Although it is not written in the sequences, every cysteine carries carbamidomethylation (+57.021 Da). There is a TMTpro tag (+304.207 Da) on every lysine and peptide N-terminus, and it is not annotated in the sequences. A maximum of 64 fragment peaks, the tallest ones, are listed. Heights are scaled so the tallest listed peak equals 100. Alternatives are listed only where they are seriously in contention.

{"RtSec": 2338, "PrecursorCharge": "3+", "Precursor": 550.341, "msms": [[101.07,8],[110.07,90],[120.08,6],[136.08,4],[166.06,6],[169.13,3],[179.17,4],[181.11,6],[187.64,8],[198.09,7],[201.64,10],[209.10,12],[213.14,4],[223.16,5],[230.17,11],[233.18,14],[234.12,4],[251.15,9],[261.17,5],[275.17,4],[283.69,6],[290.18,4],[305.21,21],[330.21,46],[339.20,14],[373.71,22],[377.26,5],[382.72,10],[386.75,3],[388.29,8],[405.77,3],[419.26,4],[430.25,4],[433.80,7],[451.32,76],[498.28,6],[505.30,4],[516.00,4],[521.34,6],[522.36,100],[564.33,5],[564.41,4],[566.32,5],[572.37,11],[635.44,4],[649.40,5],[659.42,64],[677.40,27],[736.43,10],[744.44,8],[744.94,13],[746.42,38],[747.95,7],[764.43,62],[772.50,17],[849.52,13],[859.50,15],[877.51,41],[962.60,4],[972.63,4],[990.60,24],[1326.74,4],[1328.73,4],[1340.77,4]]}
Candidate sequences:
1) PFQSIIHAK 99%
Molecular formula: C65[13C]14H127N15[15N]4O18 | Bond coverage: 6 of 8 | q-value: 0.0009 | Protein match: Mitogen-activated protein kinase 14 (MAPK14, Q16539) | Protein positions: 58-66 | Precursor neutral mass: 1648.001 Da
Fragment matches: imm(Q) at 101.07; imm(H) at 110.07; imm(F) at 120.08; int(HA-CO) at 181.11; int(HA) at 209.10; int(IH-CO) at 223.16; int(IH) at 251.15; intact tag at 305.21; y3++ at 330.21; y4++ at 386.75; y1 at 451.32; a2 at 521.34; y2 at 522.36; b7++ at 564.33; a3 at 649.40; y3 at 659.42; b3 at 677.40; a4 at 736.43; b4-H2O at 746.42; b4 at 764.43; y4 at 772.50; a5 at 849.52; b5-H2O at 859.50; b5 at 877.51; a6 at 962.60; y6 at 972.63; b6 at 990.60

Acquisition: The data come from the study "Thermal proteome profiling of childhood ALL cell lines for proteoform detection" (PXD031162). The biological source of the sample is Homo sapiens. Recorded for this sample: material: cells; health: childhood B cell precursor acute lymphoblastic leukemia; extract: soluble protein after heat treatment; fraction: 57. Digestion was done with trypsin. Note that the data were acquired on Q Exactive HF with HCD fragmentation.